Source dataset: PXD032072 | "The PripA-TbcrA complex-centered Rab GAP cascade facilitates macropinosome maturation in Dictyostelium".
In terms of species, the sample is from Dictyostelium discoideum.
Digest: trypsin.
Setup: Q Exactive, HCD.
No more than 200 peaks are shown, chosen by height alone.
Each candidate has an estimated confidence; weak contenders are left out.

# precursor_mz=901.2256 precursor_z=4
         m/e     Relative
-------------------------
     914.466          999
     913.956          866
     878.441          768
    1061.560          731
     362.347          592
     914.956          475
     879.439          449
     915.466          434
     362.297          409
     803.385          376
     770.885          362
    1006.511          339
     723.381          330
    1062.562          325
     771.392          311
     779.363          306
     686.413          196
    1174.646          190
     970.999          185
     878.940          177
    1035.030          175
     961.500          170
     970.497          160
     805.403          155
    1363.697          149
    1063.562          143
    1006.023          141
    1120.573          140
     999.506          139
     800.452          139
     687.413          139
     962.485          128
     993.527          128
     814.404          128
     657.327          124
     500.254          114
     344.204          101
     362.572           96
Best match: GGDHSVHLPVWQNLSAGAIAGTASTLFNNPLDTIK
Confidence in the match: good, 90%
Modified residues: none
Mass error: +11.3 ppm
Explained intensity: 64%
Protein: Mitochondrial substrate carrier family protein Z (mcfZ, Q54B67)
Ion assignments:
y6 686.413
y7 800.452
y9 1061.560
y10 1174.646
b8 803.385
b10 999.506
b10²⁺ 500.254
b12²⁺ 657.327
b14²⁺ 770.885
b15²⁺ 814.404
b17²⁺ 878.441
b18²⁺ 913.956
b19²⁺ 970.497
b20²⁺ 1006.023
b23²⁺ 1120.573
b15-H2O²⁺ 805.403
b19-H2O²⁺ 961.500
y6 iso1 687.413
b14²⁺ iso1 771.392
b17²⁺ iso1 878.940
b18²⁺ iso1 914.466
b19²⁺ iso1 970.999
y9 iso1 1062.562
y9 iso2 1063.562